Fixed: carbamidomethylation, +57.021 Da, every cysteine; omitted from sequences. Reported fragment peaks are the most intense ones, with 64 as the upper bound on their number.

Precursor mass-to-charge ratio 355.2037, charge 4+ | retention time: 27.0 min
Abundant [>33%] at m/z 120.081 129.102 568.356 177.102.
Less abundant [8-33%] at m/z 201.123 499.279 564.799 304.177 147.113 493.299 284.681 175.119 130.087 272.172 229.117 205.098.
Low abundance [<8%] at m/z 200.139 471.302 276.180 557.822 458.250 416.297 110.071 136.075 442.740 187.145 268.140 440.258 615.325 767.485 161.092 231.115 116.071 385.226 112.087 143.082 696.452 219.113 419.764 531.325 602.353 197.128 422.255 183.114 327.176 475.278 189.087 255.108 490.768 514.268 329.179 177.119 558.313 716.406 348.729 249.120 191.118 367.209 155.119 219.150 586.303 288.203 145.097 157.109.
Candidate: GFVEFAAKPPARK
Chance of being right: 0.99
Runners-up: n/a
Theoretical neutral mass: 1416.7878 Da | Explained intensity: 63% | Backbone bonds with an ion: 9 of 12 | Observed mass: 1416.786 Da
Peak labels:
immonium F 120.081
y1-H2O 129.102
y5 568.356
a2 177.102
internal VE-CO 201.123
y1 147.113
y9++ 493.299
y5++ 284.681
y1-NH3 130.087
internal VE 229.117
b2 205.098
internal AK 200.139
y4 471.302
y10++ 557.822
y7 767.485
immonium R-NH3 112.087
internal AA 143.082
y6 696.452
internal FA 219.113
y8++ 419.764
b10-NH3++ 514.268
y6++ 348.729
internal FA-CO 191.118

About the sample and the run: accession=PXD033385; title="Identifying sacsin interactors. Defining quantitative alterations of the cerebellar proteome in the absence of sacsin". Organisms in this study: Homo sapiens and Mus musculus. Cleavage enzyme: trypsin. Spectra were acquired by HCD fragmentation.